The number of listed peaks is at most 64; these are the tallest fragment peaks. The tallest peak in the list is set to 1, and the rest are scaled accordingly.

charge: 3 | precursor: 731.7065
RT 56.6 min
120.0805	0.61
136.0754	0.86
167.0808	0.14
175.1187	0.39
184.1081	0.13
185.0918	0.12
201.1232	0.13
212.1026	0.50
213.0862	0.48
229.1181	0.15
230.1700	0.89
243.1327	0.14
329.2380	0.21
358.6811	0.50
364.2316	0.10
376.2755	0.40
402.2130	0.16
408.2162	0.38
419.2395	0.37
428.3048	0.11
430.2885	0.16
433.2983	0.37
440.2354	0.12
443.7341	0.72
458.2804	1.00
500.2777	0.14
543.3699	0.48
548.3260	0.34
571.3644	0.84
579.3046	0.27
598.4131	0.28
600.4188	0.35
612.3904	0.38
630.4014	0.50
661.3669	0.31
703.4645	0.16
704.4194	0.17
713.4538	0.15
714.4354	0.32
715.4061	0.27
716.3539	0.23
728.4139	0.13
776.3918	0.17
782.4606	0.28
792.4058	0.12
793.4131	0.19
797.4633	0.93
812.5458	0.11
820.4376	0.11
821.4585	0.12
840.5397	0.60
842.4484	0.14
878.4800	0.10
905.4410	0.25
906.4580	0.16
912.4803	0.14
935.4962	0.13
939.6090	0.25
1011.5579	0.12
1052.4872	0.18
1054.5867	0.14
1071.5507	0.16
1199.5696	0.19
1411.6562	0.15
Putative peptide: (+229.16)-K(+100.02)IPNPDFFEDLEPFR [fairly confident, 90%]
Modified residues: a TMT 6/10/11-plex tag on the N-terminus and succinylation on K1 | Chemical formula: C100[13C]4H150N21[15N]O30 | Precursor error: -0.7 ppm | Share of listed intensity explained: 33% | Backbone bonds with an ion: 9 of 14 | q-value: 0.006 | Protein's organism: Homo sapiens
Ions assigned: 458.2804 [b1]; 230.1700 [cleaved tag]; 571.3644 [b2]; 120.0805 [imm. F]; 543.3699 [a2]; 175.1187 [y1]; 419.2395 [y3]; 661.3669 [y5]; 782.4606 [b4]; 905.4410 [y7]; 1199.5696 [y9]; 776.3918 [y6]; 402.2130 [y3-17]; 430.2885 [a1]; 1411.6562 [y11]

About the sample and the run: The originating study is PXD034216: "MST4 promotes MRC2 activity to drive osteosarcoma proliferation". Taxon: Homo sapiens. The protease used was trypsin. MS/MS on Orbitrap Fusion, fragmentation by HCD.